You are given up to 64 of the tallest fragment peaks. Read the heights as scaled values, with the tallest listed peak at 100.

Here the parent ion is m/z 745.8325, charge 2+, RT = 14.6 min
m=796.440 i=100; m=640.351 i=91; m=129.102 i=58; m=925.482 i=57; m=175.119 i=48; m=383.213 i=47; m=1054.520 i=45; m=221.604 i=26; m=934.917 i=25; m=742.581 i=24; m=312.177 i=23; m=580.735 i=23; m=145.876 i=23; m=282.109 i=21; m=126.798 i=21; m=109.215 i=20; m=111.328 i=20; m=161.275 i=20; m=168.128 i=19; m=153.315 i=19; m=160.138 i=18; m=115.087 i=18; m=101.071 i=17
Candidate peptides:
1. DSSM[Oxidation]EEGVSAVAHR	0.99
Modified residues: oxidation on M4
Chemical formula: C58H95N19O25S
Mass error: +2.5 ppm
Explained intensity: 53%
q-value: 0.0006
Taxon: Homo sapiens
Residues whose order the peaks leave open: D1-M4, G7-V8, S9-V11
Ion assignments:
m/z 796.440: y8
m/z 640.351: y6
m/z 925.482: y9
m/z 175.119: y1
m/z 383.213: y3
m/z 1054.520: y10
m/z 312.177: y2

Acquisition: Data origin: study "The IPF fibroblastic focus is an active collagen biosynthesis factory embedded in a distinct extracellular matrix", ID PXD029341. This one is from Homo sapiens. Recorded for this sample: material: lung tissue, laser capture microdissected; clinical group: non-fibrotic control. Cleaved with trypsin. The spectra come from Q Exactive HF, and fragmentation was by HCD.